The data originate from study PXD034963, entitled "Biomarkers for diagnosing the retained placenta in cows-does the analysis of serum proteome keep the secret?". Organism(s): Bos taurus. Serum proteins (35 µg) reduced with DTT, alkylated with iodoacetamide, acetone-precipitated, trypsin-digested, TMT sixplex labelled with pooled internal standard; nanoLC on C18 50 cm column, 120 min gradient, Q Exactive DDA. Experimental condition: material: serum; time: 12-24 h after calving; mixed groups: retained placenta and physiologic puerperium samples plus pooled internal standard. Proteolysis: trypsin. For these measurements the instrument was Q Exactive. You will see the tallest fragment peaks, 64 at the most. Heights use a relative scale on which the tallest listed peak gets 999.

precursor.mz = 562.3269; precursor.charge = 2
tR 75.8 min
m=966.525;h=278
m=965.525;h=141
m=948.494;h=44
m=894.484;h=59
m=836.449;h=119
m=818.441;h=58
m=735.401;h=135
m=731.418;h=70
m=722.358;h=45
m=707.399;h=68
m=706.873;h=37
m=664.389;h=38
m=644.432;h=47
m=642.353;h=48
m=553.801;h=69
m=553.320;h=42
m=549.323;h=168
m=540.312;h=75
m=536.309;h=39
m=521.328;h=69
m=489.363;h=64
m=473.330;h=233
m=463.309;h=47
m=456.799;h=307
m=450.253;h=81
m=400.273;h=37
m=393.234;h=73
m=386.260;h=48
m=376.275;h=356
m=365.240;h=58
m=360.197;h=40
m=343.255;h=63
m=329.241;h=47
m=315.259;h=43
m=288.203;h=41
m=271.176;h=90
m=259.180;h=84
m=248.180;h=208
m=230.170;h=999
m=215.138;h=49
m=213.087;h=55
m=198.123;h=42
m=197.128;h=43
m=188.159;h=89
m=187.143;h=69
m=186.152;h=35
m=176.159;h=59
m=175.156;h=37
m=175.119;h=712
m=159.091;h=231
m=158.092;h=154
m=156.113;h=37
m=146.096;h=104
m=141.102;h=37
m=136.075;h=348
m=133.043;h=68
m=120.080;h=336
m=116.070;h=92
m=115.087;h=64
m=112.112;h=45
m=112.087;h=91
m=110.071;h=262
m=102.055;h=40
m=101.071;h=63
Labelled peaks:
ion	m/z
y1	175.119
y2	288.203
y6	731.418
b1	393.234
b2	450.253
b3	549.323
b4	735.401
b5	836.449
y1-NH3	158.092
y2-NH3	271.176
b5-H2O	818.441
a1	365.240
a3	521.328
precursor-H2O 2+	553.320
immonium R-NH3	112.087
immonium Y	136.075
immonium W	159.091
cleaved tag	230.170
Best hit: (tmt)-YGVWTIR, near certain, 99%
Modifications: a TMT 6/10/11-plex tag on the N-terminus | Molecular formula: C51[13C]4H83N12[15N]O12 | Mass error: +0.3 ppm | Share of listed intensity explained: 46% | Precursor neutral mass: 1122.639 Da